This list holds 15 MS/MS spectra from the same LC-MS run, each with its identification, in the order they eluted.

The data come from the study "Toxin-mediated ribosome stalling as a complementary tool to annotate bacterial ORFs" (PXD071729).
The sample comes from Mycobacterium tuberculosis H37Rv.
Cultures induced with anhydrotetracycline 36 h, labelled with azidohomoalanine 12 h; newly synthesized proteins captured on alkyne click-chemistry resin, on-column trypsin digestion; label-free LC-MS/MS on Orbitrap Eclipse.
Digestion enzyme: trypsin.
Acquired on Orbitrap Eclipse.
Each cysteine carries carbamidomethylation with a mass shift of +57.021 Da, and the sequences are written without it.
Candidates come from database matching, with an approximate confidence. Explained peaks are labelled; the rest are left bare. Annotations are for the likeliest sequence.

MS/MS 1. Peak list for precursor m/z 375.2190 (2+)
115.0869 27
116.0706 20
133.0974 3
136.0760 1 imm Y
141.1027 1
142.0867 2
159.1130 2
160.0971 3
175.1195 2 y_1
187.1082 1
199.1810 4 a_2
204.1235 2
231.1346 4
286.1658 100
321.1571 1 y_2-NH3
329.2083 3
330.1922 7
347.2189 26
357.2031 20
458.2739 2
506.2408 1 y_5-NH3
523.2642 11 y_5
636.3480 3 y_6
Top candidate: LLGAGYR, probability 90%
PTMs: none | Chemical formula: C34H56N10O9

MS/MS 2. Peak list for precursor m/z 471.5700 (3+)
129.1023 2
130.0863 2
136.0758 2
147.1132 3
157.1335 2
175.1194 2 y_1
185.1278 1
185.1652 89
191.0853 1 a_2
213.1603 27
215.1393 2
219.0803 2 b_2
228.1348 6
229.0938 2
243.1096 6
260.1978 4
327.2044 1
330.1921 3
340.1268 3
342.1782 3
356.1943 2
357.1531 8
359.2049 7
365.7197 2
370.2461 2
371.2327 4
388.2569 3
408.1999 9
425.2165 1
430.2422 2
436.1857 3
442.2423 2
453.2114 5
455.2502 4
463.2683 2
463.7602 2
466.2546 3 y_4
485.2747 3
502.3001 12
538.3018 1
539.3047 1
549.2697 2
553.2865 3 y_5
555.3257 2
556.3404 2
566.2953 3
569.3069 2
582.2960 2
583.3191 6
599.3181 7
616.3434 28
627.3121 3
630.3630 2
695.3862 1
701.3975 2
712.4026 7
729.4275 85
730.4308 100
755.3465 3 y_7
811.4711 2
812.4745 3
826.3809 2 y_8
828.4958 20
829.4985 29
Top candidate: M(ox)ALAALASDSPHGR, probability 90%
PTMs: oxidation on M1 | Chemical formula: C58H97N19O20S
Likely also present: IVINNQLK, charge 2, m/z 471.29; its peaks: y_1 147.11, b_2 213.16, y_2 260.20, y_3 388.26, y_4 502.30, y_5 616.34, y_6 729.43, y_7 828.50

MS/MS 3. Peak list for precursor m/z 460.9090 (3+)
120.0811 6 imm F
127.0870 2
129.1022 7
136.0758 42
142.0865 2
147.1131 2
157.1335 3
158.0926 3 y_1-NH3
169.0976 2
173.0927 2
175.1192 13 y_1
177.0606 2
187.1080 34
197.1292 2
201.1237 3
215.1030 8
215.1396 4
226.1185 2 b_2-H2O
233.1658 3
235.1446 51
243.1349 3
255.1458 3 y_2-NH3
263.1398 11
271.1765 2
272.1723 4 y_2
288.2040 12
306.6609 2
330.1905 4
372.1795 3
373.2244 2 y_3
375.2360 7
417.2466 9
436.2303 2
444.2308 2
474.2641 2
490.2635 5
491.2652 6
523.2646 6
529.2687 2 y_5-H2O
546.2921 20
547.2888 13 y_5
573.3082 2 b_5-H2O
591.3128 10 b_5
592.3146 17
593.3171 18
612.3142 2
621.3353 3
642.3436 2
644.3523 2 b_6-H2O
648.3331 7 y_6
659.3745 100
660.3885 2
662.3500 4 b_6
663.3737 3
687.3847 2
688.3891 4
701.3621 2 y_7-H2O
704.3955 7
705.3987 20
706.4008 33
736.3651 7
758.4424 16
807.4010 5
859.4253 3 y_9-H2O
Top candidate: DKFLSAATSSTPR, probability 90%
PTMs: none | Chemical formula: C59H97N17O21
Likely also present: YVLEELR, charge 2, m/z 461.26; its peaks: b_2 263.14, y_2 288.20, y_3 417.25, y_4 546.29, y_5 659.37, y_6 758.44

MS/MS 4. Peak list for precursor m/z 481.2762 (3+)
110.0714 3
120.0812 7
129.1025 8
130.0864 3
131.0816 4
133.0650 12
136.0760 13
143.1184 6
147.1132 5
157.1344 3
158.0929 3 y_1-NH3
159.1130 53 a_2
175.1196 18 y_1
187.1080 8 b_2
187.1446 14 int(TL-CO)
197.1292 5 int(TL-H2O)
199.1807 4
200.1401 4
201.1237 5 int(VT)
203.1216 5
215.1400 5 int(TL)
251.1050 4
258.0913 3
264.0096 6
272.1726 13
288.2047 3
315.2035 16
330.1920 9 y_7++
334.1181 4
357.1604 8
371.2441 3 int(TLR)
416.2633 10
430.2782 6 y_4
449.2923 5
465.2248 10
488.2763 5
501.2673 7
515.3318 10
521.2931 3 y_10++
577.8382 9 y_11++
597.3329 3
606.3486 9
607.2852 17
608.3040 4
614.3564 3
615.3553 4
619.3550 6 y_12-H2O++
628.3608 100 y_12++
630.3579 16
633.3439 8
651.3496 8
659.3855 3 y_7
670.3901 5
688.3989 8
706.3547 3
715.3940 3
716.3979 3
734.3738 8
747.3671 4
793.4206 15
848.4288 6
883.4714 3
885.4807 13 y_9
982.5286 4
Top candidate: SVTLRPEGTAGVVR, probability 99%
PTMs: none | Chemical formula: C61H108N20O20
Likely also present: GLYDVAGLR, charge 2, m/z 482.27; its peaks: y_2 288.20, y_4 416.26, y_5 515.33, y_6 630.36, y_7 793.42

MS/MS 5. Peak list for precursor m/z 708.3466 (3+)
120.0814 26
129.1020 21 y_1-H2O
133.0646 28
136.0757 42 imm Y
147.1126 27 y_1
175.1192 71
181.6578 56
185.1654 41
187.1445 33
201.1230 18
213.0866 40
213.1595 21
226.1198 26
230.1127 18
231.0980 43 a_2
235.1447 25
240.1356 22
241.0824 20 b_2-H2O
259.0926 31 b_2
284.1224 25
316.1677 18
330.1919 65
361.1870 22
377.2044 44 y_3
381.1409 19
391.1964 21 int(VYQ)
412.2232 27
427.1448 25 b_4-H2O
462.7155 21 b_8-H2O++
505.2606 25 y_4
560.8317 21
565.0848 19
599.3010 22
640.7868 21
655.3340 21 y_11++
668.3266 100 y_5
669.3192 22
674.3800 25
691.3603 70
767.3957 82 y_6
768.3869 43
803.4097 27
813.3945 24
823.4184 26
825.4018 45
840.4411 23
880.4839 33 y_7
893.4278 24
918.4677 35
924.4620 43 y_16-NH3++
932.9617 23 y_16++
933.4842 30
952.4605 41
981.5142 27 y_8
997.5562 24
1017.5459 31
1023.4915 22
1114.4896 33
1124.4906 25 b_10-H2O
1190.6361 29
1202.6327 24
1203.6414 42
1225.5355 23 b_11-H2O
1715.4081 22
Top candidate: EEADVRNQAETLVYQTEK, probability 99%
PTMs: none | Chemical formula: C89H143N25O35

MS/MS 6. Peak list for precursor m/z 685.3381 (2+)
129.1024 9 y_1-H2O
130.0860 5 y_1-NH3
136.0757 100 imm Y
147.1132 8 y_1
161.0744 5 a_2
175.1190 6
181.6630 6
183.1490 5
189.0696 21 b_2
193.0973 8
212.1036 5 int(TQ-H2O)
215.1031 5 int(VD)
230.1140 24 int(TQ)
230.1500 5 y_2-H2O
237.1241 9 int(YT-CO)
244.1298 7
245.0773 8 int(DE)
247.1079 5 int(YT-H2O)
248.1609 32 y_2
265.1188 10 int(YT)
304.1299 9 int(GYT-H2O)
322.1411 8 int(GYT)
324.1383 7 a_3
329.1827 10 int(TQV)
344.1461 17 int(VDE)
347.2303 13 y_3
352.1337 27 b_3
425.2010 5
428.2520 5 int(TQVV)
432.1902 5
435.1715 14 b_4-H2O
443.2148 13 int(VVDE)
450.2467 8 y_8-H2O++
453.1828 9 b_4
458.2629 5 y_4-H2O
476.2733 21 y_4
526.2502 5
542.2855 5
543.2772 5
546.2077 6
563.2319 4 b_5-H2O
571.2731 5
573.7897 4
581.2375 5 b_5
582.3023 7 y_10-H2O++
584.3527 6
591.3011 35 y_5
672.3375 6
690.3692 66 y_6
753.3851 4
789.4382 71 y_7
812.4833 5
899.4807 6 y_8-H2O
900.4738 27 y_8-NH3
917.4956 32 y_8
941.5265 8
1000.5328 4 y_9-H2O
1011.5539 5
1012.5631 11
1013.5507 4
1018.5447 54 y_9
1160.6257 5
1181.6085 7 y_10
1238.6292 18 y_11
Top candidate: MGYTQVVDEVTK, probability 99%
PTMs: none | Chemical formula: C59H96N14O21S

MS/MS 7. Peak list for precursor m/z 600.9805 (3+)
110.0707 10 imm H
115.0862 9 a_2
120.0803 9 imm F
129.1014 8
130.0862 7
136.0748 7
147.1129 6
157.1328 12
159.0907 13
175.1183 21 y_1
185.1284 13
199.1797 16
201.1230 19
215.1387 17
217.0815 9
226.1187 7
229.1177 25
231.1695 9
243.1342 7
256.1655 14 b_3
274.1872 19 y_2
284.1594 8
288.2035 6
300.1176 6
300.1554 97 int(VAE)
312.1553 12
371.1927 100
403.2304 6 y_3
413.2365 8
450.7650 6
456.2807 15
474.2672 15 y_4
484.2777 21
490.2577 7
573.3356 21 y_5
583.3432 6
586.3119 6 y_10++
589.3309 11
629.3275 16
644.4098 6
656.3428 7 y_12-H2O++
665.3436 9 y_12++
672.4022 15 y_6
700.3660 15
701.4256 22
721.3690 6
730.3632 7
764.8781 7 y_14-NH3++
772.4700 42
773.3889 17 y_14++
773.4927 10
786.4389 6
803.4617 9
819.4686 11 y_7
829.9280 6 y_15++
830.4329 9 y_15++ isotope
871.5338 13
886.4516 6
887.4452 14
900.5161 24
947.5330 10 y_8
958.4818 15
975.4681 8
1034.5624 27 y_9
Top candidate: AALSETGHSQFVVAEVR, probability 99%
PTMs: none | Chemical formula: C78H125N23O26

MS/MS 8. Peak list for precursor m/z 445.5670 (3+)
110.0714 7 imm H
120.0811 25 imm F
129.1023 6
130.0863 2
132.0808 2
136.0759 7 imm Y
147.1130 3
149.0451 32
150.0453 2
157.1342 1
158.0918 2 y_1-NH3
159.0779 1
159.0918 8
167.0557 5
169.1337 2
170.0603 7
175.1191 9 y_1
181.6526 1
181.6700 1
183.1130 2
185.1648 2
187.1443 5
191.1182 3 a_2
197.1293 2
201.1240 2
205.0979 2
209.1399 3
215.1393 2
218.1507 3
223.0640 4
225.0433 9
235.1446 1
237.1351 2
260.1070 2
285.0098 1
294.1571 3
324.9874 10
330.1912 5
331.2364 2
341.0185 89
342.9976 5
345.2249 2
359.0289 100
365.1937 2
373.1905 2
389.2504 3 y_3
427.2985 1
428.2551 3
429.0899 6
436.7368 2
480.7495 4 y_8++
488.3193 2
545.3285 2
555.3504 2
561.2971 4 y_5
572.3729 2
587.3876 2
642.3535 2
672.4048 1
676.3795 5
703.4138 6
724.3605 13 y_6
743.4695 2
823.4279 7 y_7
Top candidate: FAGVHVYGDITR, probability 99%
PTMs: none | Chemical formula: C61H91N17O17

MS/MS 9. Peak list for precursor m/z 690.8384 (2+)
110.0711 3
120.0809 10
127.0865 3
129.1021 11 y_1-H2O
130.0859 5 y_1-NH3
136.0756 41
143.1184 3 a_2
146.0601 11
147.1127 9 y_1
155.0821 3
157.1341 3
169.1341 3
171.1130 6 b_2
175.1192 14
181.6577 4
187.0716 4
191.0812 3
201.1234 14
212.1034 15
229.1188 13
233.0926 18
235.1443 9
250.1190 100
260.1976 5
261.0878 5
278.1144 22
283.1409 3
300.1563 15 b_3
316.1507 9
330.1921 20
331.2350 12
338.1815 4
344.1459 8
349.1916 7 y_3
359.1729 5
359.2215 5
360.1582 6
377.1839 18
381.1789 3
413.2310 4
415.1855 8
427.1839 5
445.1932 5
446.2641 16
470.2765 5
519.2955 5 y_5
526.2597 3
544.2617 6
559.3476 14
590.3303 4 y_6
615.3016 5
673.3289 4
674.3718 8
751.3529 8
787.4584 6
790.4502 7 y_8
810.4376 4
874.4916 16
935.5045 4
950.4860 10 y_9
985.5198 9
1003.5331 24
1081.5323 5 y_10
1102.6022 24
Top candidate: LGEMCSLAGIAMK, probability 90%
PTMs: only the fixed ones | Chemical formula: C57H101N15O18S3
Likely also present: NYVESLDIDALK, charge 2, m/z 690.36; its peaks: y_2 260.20, b_2 278.11, y_3 331.24, b_3 377.18, y_4 446.26, y_5 559.35, y_6 674.37, y_7 787.46, y_8 874.49, y_9 1003.53, y_10 1102.60

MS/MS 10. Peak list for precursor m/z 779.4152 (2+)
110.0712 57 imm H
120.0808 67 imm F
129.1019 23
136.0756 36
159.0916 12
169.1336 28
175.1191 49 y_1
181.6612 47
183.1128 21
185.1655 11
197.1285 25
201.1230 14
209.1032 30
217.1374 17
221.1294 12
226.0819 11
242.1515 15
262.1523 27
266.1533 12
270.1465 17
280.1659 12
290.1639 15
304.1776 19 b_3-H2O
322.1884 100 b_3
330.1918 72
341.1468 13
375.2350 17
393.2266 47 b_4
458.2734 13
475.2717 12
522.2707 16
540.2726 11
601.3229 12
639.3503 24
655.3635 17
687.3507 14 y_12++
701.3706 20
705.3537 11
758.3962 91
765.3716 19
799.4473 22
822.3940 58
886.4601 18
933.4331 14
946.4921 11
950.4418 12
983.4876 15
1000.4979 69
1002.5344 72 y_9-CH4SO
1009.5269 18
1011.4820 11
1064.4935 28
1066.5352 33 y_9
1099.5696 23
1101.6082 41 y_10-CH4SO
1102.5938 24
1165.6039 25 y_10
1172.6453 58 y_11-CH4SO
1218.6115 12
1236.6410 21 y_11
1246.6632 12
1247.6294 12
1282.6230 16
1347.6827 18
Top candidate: ALHAVGQVFEAM(ox)IR, probability 90%
PTMs: oxidation on M12 | Chemical formula: C69H112N20O19S

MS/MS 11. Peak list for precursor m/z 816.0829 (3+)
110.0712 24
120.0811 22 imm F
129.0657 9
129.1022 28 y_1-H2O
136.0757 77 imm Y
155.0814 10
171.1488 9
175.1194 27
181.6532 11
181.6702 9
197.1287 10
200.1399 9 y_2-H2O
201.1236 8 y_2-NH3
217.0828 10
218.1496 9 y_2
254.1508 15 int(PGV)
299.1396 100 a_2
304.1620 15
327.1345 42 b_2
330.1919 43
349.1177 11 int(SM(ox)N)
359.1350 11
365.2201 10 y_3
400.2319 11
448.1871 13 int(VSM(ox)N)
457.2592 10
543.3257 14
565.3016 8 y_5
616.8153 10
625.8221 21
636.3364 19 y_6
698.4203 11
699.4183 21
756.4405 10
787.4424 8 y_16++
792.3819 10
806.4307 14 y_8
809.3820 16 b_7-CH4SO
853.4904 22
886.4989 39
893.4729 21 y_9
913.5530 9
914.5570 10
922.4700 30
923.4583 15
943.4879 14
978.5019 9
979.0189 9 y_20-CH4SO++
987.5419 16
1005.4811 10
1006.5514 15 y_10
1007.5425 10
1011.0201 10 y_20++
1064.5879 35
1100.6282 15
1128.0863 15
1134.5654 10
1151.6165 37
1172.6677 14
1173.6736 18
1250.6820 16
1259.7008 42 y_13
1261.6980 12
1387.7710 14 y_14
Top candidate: YYVSM(ox)NVADKPGVLSAVAAEFAK, probability 99%
PTMs: oxidation on M5 | Chemical formula: C111H172N26O34S

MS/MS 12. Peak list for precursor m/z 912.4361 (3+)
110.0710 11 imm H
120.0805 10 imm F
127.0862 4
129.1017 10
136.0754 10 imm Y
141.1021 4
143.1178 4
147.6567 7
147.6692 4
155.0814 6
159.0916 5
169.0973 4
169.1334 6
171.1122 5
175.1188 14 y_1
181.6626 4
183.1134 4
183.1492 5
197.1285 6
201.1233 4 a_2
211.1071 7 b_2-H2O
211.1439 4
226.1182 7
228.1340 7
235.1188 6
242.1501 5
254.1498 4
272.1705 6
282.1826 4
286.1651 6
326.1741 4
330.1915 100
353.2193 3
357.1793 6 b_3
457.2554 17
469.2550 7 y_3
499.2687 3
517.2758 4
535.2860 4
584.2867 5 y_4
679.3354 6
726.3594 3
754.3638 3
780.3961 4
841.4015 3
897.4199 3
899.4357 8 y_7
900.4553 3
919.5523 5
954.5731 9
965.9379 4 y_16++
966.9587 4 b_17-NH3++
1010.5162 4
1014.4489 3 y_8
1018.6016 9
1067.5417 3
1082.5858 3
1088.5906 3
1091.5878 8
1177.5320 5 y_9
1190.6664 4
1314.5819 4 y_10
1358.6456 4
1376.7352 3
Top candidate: (ac)-SVQLTPHFGNVQAHYDLSDDFFR, probability 90%
PTMs: acetylation on the N-terminus | Chemical formula: C124H175N33O38

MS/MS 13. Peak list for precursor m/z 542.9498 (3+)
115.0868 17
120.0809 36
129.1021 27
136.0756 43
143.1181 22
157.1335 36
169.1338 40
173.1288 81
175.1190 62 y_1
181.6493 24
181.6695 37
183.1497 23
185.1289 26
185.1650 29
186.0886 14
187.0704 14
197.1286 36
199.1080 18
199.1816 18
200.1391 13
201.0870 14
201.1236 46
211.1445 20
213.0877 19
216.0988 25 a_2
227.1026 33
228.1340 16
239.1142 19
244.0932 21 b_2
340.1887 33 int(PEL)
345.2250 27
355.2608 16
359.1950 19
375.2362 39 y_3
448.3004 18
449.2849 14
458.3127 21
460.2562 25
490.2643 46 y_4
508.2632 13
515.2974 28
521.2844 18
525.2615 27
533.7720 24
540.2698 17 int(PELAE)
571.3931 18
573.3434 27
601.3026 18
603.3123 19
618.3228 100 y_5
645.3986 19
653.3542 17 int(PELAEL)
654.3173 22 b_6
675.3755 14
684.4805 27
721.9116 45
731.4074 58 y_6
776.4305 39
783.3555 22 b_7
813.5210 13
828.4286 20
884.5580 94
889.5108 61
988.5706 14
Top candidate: NEPELAELLQDSLR, probability 99%
PTMs: none | Chemical formula: C69H115N19O26

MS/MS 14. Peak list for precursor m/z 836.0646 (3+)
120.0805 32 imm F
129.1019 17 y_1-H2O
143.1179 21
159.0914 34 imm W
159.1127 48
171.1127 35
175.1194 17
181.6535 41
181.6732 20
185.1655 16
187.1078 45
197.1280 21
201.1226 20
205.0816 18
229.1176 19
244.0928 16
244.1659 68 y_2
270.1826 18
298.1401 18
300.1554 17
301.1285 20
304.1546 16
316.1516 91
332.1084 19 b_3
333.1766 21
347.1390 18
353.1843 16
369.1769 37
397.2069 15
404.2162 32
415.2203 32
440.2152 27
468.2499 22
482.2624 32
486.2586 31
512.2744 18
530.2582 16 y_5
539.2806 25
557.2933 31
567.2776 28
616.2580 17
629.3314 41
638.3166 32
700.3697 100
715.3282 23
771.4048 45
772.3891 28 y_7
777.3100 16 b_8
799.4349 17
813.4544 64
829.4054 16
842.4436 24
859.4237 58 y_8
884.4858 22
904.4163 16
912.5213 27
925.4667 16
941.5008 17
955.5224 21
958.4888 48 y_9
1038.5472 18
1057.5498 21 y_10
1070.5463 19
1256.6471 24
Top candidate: TDDPGSGFTTVWNAVVSELNGDPK, probability 90%
PTMs: none | Chemical formula: C109H164N28O40

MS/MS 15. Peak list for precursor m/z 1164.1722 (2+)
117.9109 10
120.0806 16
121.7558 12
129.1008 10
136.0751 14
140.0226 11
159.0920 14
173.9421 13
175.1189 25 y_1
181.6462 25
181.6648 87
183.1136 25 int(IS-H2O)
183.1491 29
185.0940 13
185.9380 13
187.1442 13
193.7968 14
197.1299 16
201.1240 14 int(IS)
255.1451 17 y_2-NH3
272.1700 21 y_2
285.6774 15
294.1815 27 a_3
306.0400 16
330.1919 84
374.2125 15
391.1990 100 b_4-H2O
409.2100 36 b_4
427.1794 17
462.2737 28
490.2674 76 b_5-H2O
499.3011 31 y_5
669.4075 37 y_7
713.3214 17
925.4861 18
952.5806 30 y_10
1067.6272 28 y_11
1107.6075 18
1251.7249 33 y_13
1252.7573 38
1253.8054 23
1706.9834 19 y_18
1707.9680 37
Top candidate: (pyro)-QPISVIPTGSIALDVALGIGGLPR, probability 90%
PTMs: cyclisation to pyroglutamate on the N-terminus | Chemical formula: C106H179N27O31